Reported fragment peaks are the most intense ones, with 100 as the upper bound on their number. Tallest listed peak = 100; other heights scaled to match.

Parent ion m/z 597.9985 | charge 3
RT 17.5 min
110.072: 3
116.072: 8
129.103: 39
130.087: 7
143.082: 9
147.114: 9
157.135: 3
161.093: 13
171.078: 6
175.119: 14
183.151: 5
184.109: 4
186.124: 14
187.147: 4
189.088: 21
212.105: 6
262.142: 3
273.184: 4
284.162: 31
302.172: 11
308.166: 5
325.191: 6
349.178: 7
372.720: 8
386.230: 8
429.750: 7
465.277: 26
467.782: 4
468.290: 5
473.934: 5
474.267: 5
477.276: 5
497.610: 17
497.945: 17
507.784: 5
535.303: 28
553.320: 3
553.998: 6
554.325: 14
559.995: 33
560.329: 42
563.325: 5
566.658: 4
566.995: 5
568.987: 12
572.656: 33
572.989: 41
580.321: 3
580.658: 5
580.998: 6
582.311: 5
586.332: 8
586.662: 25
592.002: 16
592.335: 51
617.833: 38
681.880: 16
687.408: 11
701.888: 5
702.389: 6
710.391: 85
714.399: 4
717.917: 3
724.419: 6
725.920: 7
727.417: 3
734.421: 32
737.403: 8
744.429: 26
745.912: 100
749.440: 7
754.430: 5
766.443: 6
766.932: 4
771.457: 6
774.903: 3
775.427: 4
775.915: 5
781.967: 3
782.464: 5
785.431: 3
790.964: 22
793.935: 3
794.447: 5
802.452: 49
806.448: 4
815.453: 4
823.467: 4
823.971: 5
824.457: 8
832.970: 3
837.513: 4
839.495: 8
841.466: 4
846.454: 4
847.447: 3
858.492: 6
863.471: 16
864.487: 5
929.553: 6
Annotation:
175.119 → y1 +R
273.184 → y4++ +TIR
771.457 → y6 +PE
386.230 → y6++
429.750 → y7++ +S
617.833 → y10++ +YNV
681.880 → y11++ +K
710.391 → y12++ +G
745.912 → y13++ +A
497.610 → y13+++
802.452 → y14++ +L
535.303 → y14+++
568.987 → y15+++ +T
189.088 → b2 +ST
302.172 → b3 +L
754.430 → y6-NH3
737.403 → y13-NH3++
793.935 → y14-NH3++
171.078 → b2-H2O
284.162 → b3-H2O
161.093 → a2
497.945 → y13+++ 13C
Suggested sequence: STLAGKYNVSPETIRR
Assignment confidence: firm, 99%
Formula: C77H130N24O25 | Monoisotopic mass: 1790.9639 Da | Precursor error: +5.4 ppm | Intensity explained: 40% | Bonds covered: 10 of 15 | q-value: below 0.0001 | Measured neutral mass: 1790.974 Da | Stretches of unproven order: Y7-V9, P11-E12, T13-R15

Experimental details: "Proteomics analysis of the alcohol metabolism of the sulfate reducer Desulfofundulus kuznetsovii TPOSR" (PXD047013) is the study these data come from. The sample was obtained from Desulfofundulus sp. TPOSR. enzyme=trypsin. Instrument: Orbitrap Exploris 480 (fragmentation by HCD).